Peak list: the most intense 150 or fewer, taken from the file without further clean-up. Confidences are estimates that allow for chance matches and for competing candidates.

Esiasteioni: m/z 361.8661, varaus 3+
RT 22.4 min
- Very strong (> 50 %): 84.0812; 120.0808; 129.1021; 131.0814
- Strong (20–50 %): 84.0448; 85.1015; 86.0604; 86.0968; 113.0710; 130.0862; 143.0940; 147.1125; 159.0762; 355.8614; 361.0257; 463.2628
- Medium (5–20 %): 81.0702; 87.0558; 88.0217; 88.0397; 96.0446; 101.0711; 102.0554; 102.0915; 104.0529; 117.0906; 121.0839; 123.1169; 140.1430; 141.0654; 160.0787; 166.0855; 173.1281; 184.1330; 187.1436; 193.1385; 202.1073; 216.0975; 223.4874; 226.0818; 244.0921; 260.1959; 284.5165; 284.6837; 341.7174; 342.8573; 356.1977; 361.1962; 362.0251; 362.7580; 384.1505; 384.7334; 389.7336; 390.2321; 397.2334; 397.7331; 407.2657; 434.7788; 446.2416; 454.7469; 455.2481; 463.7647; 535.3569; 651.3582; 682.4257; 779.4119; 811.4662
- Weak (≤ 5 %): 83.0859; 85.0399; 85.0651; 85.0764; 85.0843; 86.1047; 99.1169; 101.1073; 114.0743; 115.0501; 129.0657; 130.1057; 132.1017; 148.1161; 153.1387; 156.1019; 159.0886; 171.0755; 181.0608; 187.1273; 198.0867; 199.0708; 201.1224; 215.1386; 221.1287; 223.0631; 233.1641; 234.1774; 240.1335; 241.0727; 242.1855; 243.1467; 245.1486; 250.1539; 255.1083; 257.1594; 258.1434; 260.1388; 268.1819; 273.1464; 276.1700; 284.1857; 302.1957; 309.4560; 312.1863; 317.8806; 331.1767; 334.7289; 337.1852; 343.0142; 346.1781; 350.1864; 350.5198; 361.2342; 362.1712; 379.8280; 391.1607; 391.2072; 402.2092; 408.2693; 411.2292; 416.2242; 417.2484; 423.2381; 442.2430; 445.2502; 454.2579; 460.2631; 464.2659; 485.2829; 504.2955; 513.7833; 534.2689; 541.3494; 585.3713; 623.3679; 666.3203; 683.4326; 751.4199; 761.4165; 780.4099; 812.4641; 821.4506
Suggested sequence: GTNEFKFLK 99%
Modifications: none | Elemental formula: C51H78N12O14 | Monoisotopic mass: 1082.5760 Da | Share of listed intensity explained: 57% | Measured neutral mass: 1082.576 Da | Residues whose order the peaks leave open: none
Peak assignments: 147.1125 is y1 | 260.1959 is y2 | 407.2657 is y3 | 535.3569 is y4 | 268.1819 is y4(2+) | 682.4257 is y5 | 341.7174 is y5(2+) | 811.4662 is y6 | 463.2628 is y7(2+) | 513.7833 is y8(2+) | 342.8573 is y8(3+) | 159.0762 is b2 | 129.1021 is y1-H2O | 130.0862 is y1-NH3 | 242.1855 is y2-H2O | 397.2334 is y6-H2O(2+) | 454.2579 is y7-H2O(2+) | 454.7469 is y7-NH3(2+) | 141.0654 is b2-H2O | 255.1083 is b3-H2O | 384.1505 is b4-H2O | 131.0814 is a2 | 355.8614 is precursor-H2O(3+) | 198.0867 is int. TN-H2O | 216.0975 is int. TN | 226.0818 is int. NE-H2O | 244.0921 is int. NE | 276.1700 is int. FK | 391.1607 is int. NEF | 423.2381 is int. FKF | 84.0448 is E-H2O immonium | 84.0812 is K-NH3 immonium | 86.0968 is L/I immonium | 87.0558 is N immonium | 101.1073 is K immonium | 102.0554 is E immonium | 120.0808 is F immonium | 121.0839 is F immonium+i | 130.1057 is y1-H2O+i | 148.1161 is y1+i | 160.0787 is b2+i | 356.1977 is precursor-H2O(3+)+i | 397.7331 is y6-H2O(2+)+i | 408.2693 is y3+i | 455.2481 is y7-NH3(2+)+i | 463.7647 is y7(2+)+i | 464.2659 is y7(2+)+2i | 683.4326 is y5+i | 812.4641 is y6+i

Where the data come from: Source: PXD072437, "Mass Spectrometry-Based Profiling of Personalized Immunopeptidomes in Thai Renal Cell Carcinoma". Species sampled: Homo sapiens. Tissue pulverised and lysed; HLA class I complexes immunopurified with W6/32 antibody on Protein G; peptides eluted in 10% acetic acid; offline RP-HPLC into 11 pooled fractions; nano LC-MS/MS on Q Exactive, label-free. Recorded for this sample: material: kidney tumour tissue; clinical group: renal cell carcinoma; extract: HLA class I immunopeptides (W6/32 immunoprecipitation); fraction: 4. These are peptides measured without any protease digest. Instrument | Q Exactive HF.